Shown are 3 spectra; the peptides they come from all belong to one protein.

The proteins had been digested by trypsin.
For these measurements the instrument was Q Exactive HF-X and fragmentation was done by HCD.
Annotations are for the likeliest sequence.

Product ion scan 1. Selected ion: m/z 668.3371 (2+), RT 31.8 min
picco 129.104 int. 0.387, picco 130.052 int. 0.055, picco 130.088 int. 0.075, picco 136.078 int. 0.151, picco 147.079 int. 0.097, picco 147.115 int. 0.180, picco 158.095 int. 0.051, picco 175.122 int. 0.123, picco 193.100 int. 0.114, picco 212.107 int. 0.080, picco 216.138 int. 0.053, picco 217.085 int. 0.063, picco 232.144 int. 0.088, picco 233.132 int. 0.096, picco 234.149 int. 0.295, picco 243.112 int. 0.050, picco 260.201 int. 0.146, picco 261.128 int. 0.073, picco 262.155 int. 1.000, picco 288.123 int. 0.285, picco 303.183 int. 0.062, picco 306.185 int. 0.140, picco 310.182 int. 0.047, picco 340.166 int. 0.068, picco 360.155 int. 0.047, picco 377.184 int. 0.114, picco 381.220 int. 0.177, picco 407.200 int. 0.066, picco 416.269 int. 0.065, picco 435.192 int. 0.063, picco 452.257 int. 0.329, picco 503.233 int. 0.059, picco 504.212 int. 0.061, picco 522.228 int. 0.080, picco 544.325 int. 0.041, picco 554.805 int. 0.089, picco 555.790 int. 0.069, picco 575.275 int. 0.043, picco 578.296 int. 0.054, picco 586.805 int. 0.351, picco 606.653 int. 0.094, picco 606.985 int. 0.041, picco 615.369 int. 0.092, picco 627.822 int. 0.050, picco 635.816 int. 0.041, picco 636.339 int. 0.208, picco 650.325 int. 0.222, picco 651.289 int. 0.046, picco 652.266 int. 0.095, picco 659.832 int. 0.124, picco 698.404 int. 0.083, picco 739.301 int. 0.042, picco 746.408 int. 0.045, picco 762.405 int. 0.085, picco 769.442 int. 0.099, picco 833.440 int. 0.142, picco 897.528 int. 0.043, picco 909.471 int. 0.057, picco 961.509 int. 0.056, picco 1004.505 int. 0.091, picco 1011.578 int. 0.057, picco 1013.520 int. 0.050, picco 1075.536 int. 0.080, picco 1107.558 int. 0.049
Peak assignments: 175.12 is y1 +R; 232.14 is y2 +G; 303.18 is y3 +A; 416.27 is y4 +L; 544.33 is y5 +Q; 615.37 is y6 +A; 762.41 is y7 +M[Oxidation]; 833.44 is y8 +A; 961.51 is y9 +Q; 586.81 is y11++ +PN; 261.13 is b2 +YP; 503.23 is b4 +NQ; 158.10 is y1-NH3; 698.40 is y7-CH4SO; 769.44 is y8-CH4SO; 554.81 is y11-CH4SO++; 578.30 is y11-NH3++; 233.13 is a2; 636.34 is precursor-CH4SO++; 340.17 is internal-PNQ; 136.08 is Imm-Y
Hits:
1) YPNQAM[Oxidation]AQLAGR 0.99

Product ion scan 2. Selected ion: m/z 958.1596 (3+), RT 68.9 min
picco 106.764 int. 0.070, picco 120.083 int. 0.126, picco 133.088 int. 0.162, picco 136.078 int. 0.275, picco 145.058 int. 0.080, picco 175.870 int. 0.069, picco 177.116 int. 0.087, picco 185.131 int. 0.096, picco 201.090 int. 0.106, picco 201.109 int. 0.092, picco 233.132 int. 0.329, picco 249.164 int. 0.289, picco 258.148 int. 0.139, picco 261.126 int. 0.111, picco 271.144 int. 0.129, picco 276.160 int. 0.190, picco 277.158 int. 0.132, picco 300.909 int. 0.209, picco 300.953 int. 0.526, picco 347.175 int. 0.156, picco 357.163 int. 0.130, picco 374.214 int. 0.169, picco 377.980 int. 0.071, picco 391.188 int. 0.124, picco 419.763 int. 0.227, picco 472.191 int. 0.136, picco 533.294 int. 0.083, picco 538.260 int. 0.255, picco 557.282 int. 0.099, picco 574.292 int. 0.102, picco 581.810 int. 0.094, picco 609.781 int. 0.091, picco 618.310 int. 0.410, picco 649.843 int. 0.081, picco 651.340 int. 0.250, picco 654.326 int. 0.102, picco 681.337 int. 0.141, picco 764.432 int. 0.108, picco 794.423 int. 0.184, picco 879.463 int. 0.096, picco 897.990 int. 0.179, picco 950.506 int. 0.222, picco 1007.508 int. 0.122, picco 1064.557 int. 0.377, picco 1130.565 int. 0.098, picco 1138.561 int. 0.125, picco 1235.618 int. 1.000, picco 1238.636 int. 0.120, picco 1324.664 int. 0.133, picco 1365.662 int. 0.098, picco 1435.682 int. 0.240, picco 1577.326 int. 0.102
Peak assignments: 276.16 is y2 +EK; 391.19 is y3 +D; 538.26 is y4 +F; 651.34 is y5 +L; 764.43 is y6 +I; 879.46 is y7 +D; 1007.51 is y8 +Q; 1138.56 is y9 +M; 1235.62 is y10 +P; 618.31 is y10++; 1435.68 is y12 +AE; 277.16 is b2 +YI; 681.34 is b6; 794.42 is b7 +I; 950.51 is b9 +GV; 1064.56 is b10 +N; 1324.66 is b12 +PY; 258.15 is y2-H2O; 249.16 is a2; 185.13 is internal-AI; 201.09 is internal-AE; 233.13 is internal-PY-CO; 261.13 is internal-PY; 271.14 is internal-GVN; 357.16 is internal-PMQ; 374.21 is internal-PYI; 472.19 is internal-PMQD; 574.29 is internal-PYIAE; 120.08 is Imm-F; 136.08 is Imm-Y
Hits:
1) YIGEFAIGVNPYIAEPMQDILFDEK 0.99

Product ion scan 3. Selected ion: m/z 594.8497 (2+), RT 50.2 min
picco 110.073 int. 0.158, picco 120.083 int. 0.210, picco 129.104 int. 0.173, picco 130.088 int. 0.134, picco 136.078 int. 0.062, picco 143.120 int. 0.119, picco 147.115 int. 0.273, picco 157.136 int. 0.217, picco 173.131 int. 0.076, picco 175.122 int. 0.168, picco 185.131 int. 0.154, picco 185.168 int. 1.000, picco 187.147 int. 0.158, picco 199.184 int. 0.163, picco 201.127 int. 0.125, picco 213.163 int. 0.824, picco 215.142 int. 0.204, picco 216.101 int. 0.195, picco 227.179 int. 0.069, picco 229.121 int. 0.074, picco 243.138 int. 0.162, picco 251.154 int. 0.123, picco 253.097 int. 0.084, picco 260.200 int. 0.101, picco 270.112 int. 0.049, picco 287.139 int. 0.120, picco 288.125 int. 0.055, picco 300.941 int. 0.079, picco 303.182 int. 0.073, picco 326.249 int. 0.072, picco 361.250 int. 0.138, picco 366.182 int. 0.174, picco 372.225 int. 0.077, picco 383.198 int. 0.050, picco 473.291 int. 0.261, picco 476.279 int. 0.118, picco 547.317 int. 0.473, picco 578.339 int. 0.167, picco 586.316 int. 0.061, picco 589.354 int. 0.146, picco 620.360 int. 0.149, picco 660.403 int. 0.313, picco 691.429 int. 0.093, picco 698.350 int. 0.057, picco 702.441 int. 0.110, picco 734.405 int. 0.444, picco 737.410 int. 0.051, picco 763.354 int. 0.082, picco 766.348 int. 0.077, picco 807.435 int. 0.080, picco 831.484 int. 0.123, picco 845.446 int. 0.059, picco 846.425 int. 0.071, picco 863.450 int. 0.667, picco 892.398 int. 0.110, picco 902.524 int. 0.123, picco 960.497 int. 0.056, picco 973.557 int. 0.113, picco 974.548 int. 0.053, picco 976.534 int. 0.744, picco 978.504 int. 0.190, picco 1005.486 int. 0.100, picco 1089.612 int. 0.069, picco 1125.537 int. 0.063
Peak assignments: 175.12 is y1 +R; 303.18 is y2 +Q; 473.29 is y4 +GI; 620.36 is y5 +F; 734.41 is y6 +N; 863.45 is y7 +E; 976.53 is y8 +I; 1089.61 is y9 +L; 213.16 is b2 +VL; 326.25 is b3 +I; 845.45 is y7-H2O; 846.43 is y7-NH3; 185.17 is a2; 199.18 is internal-LI-CO; 215.14 is internal-IE-CO; 227.18 is internal-LI; 243.14 is internal-IE; 120.08 is Imm-F
Hits:
1) VLIENFGIQR 0.99

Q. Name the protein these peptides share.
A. Aminopeptidase (BTBSAS_200005, A0A1D2L015, Brochothrix thermosphacta).

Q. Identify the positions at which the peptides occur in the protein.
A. VLIENFGIQR (26-35), YPNQAMAQLAGR (137-148), YIGEFAIGVNPYIAEPMQDILFDEK (279-303).

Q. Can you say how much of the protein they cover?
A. 13% of the protein: 47 of 371 residues.